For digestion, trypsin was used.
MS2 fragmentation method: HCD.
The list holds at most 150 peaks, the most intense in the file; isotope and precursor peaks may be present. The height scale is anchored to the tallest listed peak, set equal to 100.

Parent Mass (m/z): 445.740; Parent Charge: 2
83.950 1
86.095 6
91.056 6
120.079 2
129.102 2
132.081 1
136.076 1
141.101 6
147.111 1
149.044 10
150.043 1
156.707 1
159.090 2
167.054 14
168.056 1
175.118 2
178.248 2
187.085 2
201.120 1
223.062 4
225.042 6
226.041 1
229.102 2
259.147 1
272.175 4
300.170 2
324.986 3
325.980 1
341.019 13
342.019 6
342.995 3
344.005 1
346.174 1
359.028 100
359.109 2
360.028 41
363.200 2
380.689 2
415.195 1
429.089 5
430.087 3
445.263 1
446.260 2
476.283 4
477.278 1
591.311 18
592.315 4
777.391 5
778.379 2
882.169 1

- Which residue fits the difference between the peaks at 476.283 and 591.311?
  Delta = 115.028; match: aspartate (D) (residue mass 115.027).

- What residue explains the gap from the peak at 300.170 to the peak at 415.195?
  Difference 115.025, in line with aspartate (D) (residue mass 115.027).

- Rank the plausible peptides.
  * LWDLSTR | 0.98

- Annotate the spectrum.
  175.118 = y1, 363.200 = y3, 476.283 = y4, 591.311 = y5, 777.391 = y6, 300.170 = b2, 415.195 = b3, 346.174 = y3-NH3, 380.689 = y6-NH3(2+), 272.175 = a2, 86.095 = immonium L/I, 159.090 = immonium W, 592.315 = y5 iso1

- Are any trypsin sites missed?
  No.

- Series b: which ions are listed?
  b2 and b3.